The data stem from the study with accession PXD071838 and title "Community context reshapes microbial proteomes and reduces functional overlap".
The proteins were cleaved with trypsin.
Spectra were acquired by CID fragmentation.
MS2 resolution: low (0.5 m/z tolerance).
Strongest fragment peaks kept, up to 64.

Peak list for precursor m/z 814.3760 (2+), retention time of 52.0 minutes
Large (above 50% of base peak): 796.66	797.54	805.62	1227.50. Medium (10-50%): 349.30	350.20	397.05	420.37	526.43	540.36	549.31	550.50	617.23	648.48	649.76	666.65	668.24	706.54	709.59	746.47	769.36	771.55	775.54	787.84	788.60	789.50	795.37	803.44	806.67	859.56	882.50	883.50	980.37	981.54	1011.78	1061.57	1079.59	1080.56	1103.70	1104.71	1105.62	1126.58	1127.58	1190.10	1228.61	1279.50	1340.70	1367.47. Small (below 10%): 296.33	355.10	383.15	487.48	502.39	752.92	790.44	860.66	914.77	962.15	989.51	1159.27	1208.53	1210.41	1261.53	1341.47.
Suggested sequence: TDAITDESFVEASSR (prob. 99%)
Mods: none
Chemical formula: C67H106N18O29
Mass error: +0.1 ppm
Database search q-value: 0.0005
Taxon: Butyrivibrio fibrisolvens
Interpreted peaks: y3 at 349.30, b4-H2O at 383.15, y4 at 420.37, b5 at 502.39, y5 at 549.31, b6 at 617.23, y6 at 648.48, y13^2+ at 706.54, b7 at 746.47, y7 at 795.37, prec-H2O^2+ at 805.62, y8 at 882.50, y8 iso1 at 883.50, b9 at 980.37, b9 iso1 at 981.54, y9 at 1011.78, b10-H2O at 1061.57, b10 at 1079.59, b10 iso1 at 1080.56, y10 at 1126.58, y10 iso1 at 1127.58, b11 at 1208.53, y11 at 1227.50, y11 iso1 at 1228.61, b12-H2O at 1261.53, b12 at 1279.50, y12 at 1340.70